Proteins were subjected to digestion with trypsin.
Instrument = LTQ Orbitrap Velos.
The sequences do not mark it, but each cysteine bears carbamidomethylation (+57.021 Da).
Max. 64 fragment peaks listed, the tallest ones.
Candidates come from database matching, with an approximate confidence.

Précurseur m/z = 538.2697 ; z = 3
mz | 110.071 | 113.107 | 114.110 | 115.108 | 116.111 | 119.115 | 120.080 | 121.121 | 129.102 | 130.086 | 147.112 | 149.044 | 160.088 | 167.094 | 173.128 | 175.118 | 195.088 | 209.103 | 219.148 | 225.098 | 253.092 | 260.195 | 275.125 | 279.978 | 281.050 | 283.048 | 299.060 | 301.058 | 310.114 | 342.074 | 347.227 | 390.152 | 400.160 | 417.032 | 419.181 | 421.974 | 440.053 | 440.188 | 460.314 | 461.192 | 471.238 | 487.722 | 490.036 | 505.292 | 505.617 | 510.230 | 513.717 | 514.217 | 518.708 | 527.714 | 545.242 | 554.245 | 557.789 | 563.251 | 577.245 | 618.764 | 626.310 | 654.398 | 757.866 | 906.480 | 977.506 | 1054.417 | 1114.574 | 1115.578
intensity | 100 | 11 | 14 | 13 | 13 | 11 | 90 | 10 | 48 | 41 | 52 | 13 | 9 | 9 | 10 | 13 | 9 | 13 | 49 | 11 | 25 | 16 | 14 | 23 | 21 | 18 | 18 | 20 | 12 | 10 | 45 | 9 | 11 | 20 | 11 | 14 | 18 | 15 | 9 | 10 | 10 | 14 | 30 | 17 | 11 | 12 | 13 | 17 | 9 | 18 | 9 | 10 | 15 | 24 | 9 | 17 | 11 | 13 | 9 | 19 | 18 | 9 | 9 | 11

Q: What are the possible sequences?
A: VFDHHAHDGHISLK
Probability: 0.99

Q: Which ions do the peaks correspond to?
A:
110.071  imm. H
120.080  imm. F
129.102  y1-H2O
130.086  y1-NH3
147.112  y1
195.088  GH internal
209.103  HA internal
219.148  a2
225.098  DH-CO internal
253.092  DH internal
260.195  y2
275.125  HH internal
310.114  HDG internal
347.227  y3
390.152  DHH internal
400.160  FDH internal
460.314  y4
557.789  y10++
577.245  b10++
626.310  y11++
654.398  y6
906.480  y8
977.506  y9
1114.574  y10
1115.578  y10 M+1

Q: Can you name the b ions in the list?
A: b10.

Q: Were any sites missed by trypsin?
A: None present.